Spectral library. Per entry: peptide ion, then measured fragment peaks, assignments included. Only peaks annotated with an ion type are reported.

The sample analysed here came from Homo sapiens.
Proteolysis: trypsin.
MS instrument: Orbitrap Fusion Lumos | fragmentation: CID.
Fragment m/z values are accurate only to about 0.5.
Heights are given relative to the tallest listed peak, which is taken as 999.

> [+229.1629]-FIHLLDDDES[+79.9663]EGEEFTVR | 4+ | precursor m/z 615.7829
274.24 124 y2
375.32 418 y3
522.33 928 y4
523.40 181 y4 iso1
567.05 348 y9^2
582.80 992 y10-H3PO4^2
599.48 464 a3
651.25 748 y5
652.28 174 y5 iso1
664.62 270 b9^2
698.99 131 b10-H3PO4^2
763.58 999 b11-H3PO4^2
792.10 475 b12-H3PO4^2
841.04 169 b12^2
856.62 581 b13-H3PO4^2
905.65 310 b13^2
921.17 400 b14-H3PO4^2
970.05 277 b14^2
Reliability: confident, 99%